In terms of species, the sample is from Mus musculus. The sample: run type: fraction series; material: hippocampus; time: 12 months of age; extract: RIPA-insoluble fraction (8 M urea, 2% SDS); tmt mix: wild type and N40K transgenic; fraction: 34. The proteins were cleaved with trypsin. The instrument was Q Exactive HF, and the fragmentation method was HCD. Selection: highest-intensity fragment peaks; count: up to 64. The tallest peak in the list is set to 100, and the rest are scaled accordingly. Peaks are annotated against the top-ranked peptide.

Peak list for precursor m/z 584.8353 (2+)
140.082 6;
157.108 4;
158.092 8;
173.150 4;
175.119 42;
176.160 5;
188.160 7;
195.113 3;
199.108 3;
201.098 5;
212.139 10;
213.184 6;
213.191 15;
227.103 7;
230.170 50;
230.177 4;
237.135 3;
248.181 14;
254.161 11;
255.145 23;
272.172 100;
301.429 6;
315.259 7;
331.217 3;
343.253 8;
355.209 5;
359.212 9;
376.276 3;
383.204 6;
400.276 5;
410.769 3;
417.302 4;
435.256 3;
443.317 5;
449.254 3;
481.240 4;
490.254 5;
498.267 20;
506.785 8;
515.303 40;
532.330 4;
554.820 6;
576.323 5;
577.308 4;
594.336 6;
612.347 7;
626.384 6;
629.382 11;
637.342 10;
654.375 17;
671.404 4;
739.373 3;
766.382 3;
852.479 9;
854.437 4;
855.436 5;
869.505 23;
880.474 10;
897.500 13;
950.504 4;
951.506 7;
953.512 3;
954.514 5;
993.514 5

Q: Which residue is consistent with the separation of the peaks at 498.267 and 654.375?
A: The distance between the peaks is 156.108, which fits the residue mass of arginine (R), 156.101.

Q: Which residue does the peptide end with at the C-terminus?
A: Arginine, R.

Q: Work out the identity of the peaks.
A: y1 = 175.119 | y2 = 272.172 | y4 = 498.267 | y5 = 654.375 | b1 = 343.253 | b2 = 400.276 | b3 = 515.303 | b4 = 671.404 | b6 = 897.500 | b6^2 = 449.254 | y1-H2O = 157.108 | y1-NH3 = 158.092 | y2-H2O = 254.161 | y2-NH3 = 255.145 | y3-H2O = 383.204 | y4-NH3 = 481.240 | y5-NH3 = 637.342 | b6-NH3 = 880.474 | a1 = 315.259 | a6 = 869.505 | p-NH3^2 = 576.323 | int PE-CO = 199.108 | int PE = 227.103 | tag ion = 230.170

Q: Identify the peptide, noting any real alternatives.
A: (tmt)-LGDRPEPR
Reliability: 99%

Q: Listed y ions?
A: y1, y2, y4 and y5.

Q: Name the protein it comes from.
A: Junctophilin-3 (Jph3, Q9ET77), residues 678 to 685.

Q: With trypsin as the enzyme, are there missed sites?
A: No.

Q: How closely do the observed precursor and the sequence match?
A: We calculate m/z 584.8354, so the error is -0.2 ppm.